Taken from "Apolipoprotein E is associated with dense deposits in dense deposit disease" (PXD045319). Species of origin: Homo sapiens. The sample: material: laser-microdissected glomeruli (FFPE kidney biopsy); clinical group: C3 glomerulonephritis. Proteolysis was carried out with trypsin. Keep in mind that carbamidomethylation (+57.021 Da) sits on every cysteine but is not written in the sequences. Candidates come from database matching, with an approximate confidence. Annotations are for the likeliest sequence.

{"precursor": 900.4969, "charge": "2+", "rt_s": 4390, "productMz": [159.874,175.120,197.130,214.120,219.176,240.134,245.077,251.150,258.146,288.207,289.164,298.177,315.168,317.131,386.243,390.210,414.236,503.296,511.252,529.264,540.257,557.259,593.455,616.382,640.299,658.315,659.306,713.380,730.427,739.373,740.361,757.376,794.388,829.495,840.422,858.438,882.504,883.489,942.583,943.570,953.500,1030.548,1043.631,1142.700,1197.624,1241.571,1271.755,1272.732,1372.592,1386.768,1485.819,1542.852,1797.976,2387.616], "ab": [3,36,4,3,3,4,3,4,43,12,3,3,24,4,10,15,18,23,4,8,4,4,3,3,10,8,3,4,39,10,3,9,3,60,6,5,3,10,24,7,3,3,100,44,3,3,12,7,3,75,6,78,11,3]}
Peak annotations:
y1 175.120
internal-K(fo)G 214.120
b2-H2O 240.134
internal-DE 245.077
b2 258.146
y2 289.164
b3 315.168
a4 386.243
y3 390.210
b4 414.236
y4 503.296
b5-H2O 511.252
b5 529.264
y5 616.382
b6-H2O 640.299
b6 658.315
y6 730.427
b7-H2O 739.373
b7-NH3 740.361
b7 757.376
y7 829.495
b8-H2O 840.422
b8 858.438
y8 942.583
b9-H2O 953.500
y9 1043.631
y10 1142.700
y11 1271.755
y12 1386.768
y13 1485.819
y14 1542.852
Likeliest peptide: TK(fo)GVDEVTIVNILTNR
Match probability: 85%
Other contenders: (fo)-TKGVDEVTIVNILTNR (5%)
Calculated monoisotopic mass: 1798.9789 Da; Matched intensity: 87%; Backbone bonds with an ion: 14 of 15; Source protein: Annexin A2 (ANXA2, P07355); Location: 48-63; Protein's organism: Homo sapiens; Measured neutral mass: 1798.979 Da